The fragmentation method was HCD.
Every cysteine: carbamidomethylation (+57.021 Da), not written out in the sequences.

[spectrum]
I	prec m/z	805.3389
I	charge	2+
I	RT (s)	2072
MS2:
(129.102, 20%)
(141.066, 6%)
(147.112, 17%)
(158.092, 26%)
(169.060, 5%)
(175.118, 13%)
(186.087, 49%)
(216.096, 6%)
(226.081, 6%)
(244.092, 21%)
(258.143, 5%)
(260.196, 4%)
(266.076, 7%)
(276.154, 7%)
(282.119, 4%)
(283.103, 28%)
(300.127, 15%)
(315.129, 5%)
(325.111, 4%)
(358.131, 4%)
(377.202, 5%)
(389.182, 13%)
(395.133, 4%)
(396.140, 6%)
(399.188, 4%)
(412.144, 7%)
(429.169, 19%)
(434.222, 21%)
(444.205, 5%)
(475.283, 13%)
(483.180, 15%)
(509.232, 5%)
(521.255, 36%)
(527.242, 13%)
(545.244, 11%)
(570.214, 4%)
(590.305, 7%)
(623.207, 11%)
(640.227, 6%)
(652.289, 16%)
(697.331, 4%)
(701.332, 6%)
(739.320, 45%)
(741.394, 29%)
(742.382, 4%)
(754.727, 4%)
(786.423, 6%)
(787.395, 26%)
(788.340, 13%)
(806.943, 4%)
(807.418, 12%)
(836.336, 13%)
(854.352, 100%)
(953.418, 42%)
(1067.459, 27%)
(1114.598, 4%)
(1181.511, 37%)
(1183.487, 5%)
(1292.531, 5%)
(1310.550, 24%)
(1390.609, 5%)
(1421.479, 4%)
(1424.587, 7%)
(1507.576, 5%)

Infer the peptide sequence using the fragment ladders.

The uncharged mass of the precursor at m/z 805.3389 (2+) is 1608.663 Da.

y series, C-terminal residue first, counted from water plus a proton (19.018):
y1 147.112: +128.094 = K
y2 276.154: +129.042 = E
y3 377.202: +101.048 = T
y4 434.222: +57.020 = G
y5 521.255: +87.033 = S
y6 652.289: +131.034 = M
y7 739.320: +87.031 = S
y8 854.352: +115.032 = D
y9 953.418: +99.066 = V
y10 1067.459: +114.041 = N
y11 1181.511: +114.052 = N
y12 1310.550: +129.039 = E
y13 1424.587: +114.037 = N
What remains between the final y ion and the whole peptide (MH+)? 185.08 = a gap, perhaps A + N, or G + Q

For the b series, read from the N-terminus and start from a proton (1.007):
b2 186.087: +185.080 = a gap, perhaps A + N, or G + Q
b3 300.127: +114.040 = N
b4 429.169: +129.042 = E

Putting the steps together: <gap 185.080>NENNVDSMSGTEK. This is not a full sequence.

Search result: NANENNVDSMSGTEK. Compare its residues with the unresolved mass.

The gap of 185.080 is NA, calculated 185.080.
Calculated mass 1608.669 Da; observed 1608.663 Da.

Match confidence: 99%
Identified fragments: 129.102 -> y1-18; 147.112 -> y1; 158.092 -> a2; 169.060 -> b2-17; 186.087 -> b2; 216.096 -> int(NE-28); 226.081 -> int(NE-18); 244.092 -> int(NE); 258.143 -> y2-18; 276.154 -> y2; 282.119 -> b3-18; 283.103 -> b3-17; 300.127 -> b3; 315.129 -> int(ANE); 358.131 -> int(NEN); 377.202 -> y3; 412.144 -> b4-17; 429.169 -> b4; 434.222 -> y4; 521.255 -> y5; 640.227 -> b6-17; 652.289 -> y6; 739.320 -> y7; 836.336 -> y8-18; 854.352 -> y8; 953.418 -> y9; 1067.459 -> y10; 1181.511 -> y11; 1292.531 -> y12-18; 1310.550 -> y12; 1424.587 -> y13